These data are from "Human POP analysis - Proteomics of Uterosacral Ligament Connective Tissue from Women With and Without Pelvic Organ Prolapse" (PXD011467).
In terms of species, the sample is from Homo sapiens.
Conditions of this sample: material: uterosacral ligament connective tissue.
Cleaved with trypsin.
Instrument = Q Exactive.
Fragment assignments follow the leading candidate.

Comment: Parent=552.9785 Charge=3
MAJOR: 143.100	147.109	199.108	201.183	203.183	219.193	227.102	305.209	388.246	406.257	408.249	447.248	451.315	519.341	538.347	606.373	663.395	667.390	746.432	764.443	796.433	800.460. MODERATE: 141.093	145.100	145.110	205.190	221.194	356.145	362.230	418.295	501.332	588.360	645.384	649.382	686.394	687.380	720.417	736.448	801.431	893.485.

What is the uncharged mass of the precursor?
1655.914 Da; that is (m/z − 1.00728) times 3.

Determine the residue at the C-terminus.
Lysine (K).

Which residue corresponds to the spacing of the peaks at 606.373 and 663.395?
Difference 57.022, in line with glycine (G) (residue mass 57.021).

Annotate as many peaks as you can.
451.315 → y1 +K[+304.2054]
538.347 → y2 +S
667.390 → y3 +E
796.433 → y4 +E
893.485 → y5 +P
447.248 → y5^2+
406.257 → b1 +[+304.2054]-T
519.341 → b2 +L
606.373 → b3 +S
663.395 → b4 +G
764.443 → b5 +T
649.382 → y3-H2O
501.332 → b2-H2O
588.360 → b3-H2O
645.384 → b4-H2O
746.432 → b5-H2O
736.448 → a5
199.108 → internal TP
227.102 → internal PE
356.145 → internal PEE
305.209 → tag ion

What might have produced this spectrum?
#1 [+304.2054]-TLSGTPEESK[+304.2054], 99%

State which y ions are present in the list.
y1, y2, y3, y4 and y5.

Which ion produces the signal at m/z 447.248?
The signal at m/z 447.248 corresponds to y5^2+, namely the last 5 residues (PEESK), charge 2+.

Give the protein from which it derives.
Isoform 4 of Collagen alpha-3(VI) chain (COL6A3, P12111-4), residues 219 to 228.

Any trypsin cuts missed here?
No.